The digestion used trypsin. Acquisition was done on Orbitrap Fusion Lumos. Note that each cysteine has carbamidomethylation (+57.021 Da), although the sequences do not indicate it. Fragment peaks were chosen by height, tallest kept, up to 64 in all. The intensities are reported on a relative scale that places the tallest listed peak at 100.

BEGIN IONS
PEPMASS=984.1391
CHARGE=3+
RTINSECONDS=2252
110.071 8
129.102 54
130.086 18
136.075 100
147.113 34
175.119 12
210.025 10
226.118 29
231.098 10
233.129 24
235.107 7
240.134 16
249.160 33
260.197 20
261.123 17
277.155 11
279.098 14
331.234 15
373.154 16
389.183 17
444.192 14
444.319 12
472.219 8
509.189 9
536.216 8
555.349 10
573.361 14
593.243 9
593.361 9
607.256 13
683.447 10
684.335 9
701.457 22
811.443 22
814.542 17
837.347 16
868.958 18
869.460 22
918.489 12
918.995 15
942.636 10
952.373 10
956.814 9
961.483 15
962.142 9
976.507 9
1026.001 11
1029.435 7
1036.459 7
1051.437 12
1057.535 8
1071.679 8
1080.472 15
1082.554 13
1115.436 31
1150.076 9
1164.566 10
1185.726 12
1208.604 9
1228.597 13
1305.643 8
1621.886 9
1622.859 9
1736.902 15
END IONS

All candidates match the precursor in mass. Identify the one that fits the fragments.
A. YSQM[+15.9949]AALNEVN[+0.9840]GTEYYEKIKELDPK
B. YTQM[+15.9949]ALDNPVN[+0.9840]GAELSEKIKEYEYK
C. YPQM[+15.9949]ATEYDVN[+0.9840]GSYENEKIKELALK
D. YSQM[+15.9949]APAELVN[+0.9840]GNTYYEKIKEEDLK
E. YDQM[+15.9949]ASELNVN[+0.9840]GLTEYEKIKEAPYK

C, that is, YPQM[+15.9949]ATEYDVN[+0.9840]GSYENEKIKELALK.

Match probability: 0.98
Fragment annotation: 129.102 = y1-H2O | 130.086 = y1-NH3 | 136.075 = imm Y | 147.113 = y1 | 226.118 = PQ internal | 231.098 = TE internal | 233.129 = a2 | 260.197 = y2 | 261.123 = b2 | 279.098 = YD internal | 331.234 = y3 | 373.154 = PQM[+15.9949] internal | 389.183 = b3 | 444.192 = PQM[+15.9949]A internal | 444.319 = y4 | 472.219 = b4-CH4SO | 509.189 = TEYD internal | 536.216 = b4 | 555.349 = y5-H2O | 573.361 = y5 | 593.361 = y10^2 | 607.256 = b5 | 683.447 = y6-H2O | 701.457 = y6 | 811.443 = y14^2 | 814.542 = y7 | 837.347 = b7 | 868.958 = y15^2 | 869.460 = y15^2+i | 918.489 = y16^2 | 918.995 = y16^2+i | 942.636 = y8 | 1051.437 = b9-CH4SO | 1057.535 = y18^2 | 1071.679 = y9 | 1115.436 = b9 | 1185.726 = y10 | 1621.886 = y14 | 1736.902 = y15